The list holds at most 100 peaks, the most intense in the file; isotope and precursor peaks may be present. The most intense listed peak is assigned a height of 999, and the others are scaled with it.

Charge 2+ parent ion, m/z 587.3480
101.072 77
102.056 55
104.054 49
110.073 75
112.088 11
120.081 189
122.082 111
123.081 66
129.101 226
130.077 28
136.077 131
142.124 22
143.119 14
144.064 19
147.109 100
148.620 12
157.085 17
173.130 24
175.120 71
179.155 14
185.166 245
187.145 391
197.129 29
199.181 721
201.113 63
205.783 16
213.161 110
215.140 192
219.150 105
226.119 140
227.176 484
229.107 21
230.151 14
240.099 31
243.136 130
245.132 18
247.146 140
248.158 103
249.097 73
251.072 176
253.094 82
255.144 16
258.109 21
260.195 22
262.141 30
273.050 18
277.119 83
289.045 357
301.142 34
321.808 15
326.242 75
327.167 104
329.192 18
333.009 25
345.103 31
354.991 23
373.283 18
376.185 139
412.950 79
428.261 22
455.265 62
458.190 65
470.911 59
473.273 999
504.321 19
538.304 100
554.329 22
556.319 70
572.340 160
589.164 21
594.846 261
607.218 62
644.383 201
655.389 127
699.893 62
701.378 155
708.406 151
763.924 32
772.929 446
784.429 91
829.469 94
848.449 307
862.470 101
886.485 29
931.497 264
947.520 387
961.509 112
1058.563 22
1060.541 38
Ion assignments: 101.07 (immonium Q), 102.06 (immonium E), 120.08 (immonium F), 129.10 (y1-H2O), 199.18 (a2), 227.18 (b2), 230.15 (y2-H2O), 248.16 (y2), 326.24 (b3), 327.17 (int(PQT)), 376.19 (int(VFE)), 455.27 (y4-H2O), 473.27 (y4), 554.33 (y5-H2O), 572.34 (y5), 701.38 (y6), 848.45 (y7), 947.52 (y8)
Peptide call: LIVFEVPQTK - 0.99
Modifications: none
Explained intensity: 42%
Neutral mass: 1172.681 Da
Order not fixed by the main ion series: P7-Q8, T9-K10

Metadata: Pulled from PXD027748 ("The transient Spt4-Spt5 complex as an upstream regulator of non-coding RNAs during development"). The specimen is from Paramecium tetraurelia. Conditions of this sample: material: whole-cell extract; time: beginning of sexual cycle (meiosis); medium: WGP medium, then starved; extract: anti-FLAG immunoprecipitate. Digestion protease: trypsin. Measurements were performed with Q Exactive as the instrument.